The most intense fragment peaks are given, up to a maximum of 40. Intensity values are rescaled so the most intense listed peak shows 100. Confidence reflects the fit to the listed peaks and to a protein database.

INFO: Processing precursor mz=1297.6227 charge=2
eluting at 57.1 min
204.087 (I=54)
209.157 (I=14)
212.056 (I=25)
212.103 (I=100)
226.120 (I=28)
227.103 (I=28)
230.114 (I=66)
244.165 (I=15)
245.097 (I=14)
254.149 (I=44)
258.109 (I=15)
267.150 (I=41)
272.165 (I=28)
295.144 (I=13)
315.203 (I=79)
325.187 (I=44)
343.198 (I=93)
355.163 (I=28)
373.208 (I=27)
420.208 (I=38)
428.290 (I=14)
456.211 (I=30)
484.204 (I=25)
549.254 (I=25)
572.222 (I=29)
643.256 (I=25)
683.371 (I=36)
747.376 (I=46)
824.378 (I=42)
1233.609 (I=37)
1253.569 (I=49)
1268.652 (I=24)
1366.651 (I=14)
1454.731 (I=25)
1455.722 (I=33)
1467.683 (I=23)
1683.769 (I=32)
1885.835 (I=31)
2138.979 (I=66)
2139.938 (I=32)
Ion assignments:
ion	m/z
y(4)	420.208
y(5)	549.254
y(7)	824.378
y(11)	1253.569
y(12)	1366.651
y(13)	1467.683
y(15)	1683.769
y(17)	1885.835
y(20)	2138.979
b(3)	230.114
b(4)	343.198
b(3)-H2O	212.103
b(4)-H2O	325.187
a(4)	315.203
internal PGV	254.149
internal QE	258.109
internal PGVSD	456.211
Putative peptide: ASAILPGVSDSETLSNEVFQESGEK (90%)
Explained intensity: 55% | Bonds covered: 11 of 24 | Species: Felis catus | Neutral mass: 2593.231 Da | Stretches of unproven order: A1-A3, P6-V8, S9-D10, S11-E12, S15-V18, F19-Q20, S22-K25

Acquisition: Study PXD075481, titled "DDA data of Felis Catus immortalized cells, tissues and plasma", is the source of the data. This one is from Felis catus. The protease here was trypsin. The fragmentation method was HCD, and the measurements were made on Q Exactive HF.